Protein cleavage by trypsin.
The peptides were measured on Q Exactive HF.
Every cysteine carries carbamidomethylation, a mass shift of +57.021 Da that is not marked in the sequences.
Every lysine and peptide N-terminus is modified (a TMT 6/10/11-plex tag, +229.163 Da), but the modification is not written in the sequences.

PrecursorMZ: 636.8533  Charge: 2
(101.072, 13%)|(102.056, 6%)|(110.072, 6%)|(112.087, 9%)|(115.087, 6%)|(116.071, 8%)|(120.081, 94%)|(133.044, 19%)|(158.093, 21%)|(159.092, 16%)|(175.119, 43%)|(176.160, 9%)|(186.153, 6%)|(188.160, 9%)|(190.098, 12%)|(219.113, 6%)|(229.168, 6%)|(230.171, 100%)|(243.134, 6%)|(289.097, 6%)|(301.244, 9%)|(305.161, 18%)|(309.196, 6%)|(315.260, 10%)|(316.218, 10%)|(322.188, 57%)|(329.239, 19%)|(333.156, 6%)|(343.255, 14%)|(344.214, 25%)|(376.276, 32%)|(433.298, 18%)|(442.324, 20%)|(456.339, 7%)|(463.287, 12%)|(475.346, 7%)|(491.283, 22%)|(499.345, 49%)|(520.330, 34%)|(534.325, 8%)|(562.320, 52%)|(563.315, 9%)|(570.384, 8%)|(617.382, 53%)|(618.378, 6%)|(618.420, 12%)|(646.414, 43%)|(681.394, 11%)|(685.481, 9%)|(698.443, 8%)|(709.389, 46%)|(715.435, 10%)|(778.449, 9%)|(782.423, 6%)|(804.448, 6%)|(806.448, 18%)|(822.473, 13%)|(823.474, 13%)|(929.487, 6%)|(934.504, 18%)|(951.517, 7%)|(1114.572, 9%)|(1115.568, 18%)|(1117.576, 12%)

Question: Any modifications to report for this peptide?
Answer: No modifications to list.

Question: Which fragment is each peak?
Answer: y1 (175.119) | y2 (322.188) | y6 (782.423) | y7 (929.487) | b1 (344.214) | b2 (491.283) | b3 (562.320) | b4 (709.389) | b5 (822.473) | b6 (951.517) | y1-NH3 (158.093) | y2-NH3 (305.161) | a1 (316.218) | a2 (463.287) | a3 (534.325) | a4 (681.394) | immonium E (102.056) | immonium R-NH3 (112.087) | immonium F (120.081) | cleaved tag (230.171) | b5 M+1 (823.474)

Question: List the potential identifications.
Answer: NFAFLEFR 0.99

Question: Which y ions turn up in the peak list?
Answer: y1, y2, y6 and y7.

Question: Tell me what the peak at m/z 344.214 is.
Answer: The identity of the m/z 344.214 peak is b1: the first residue (N), charge 1+.